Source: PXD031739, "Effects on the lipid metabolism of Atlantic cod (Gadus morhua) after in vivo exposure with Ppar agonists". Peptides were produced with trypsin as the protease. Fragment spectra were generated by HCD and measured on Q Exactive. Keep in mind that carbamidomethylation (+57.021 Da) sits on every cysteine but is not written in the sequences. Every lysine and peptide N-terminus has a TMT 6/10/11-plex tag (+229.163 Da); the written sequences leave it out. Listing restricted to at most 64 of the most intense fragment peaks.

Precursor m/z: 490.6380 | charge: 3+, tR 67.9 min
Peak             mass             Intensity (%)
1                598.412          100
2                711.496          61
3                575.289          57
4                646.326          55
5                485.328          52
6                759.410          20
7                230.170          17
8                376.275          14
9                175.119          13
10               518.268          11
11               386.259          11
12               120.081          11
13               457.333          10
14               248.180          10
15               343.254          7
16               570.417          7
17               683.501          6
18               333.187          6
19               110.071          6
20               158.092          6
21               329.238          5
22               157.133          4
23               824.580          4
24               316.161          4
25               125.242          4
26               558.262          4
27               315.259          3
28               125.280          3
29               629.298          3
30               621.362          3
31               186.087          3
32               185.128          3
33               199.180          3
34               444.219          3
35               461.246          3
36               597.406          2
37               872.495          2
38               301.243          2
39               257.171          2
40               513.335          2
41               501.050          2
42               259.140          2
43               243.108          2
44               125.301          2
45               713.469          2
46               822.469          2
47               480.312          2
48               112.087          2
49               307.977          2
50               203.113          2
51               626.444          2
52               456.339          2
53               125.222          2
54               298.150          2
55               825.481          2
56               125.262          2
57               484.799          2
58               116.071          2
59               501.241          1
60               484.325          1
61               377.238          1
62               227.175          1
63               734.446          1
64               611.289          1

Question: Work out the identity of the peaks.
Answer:
175.12	y1
333.19	y3
461.25	y4
518.27	y5
575.29	y6
646.33	y7
759.41	y8
872.50	y9
329.24	b1
386.26	b2
485.33	b3
598.41	b4
711.50	b5
824.58	b6
158.09	y1-NH3
259.14	y2-NH3
316.16	y3-NH3
444.22	y4-NH3
501.24	y5-NH3
558.26	y6-NH3
629.30	y7-NH3
301.24	a1
457.33	a3
570.42	a4
683.50	a5
157.13	int LA-CO
185.13	int LA
186.09	int GQ
199.18	int LL-CO
227.18	int LL
243.11	int GGQ
112.09	imm. R-NH3
230.17	cleaved tag

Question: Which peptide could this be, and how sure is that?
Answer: VGVLLLAGGQGTR
Assignment confidence: secure, 99%

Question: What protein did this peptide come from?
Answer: UDP-N-acetylglucosamine pyrophosphorylase 1, like 1 (uap1l1, A0A8C4Z8D6), residues 103 to 115.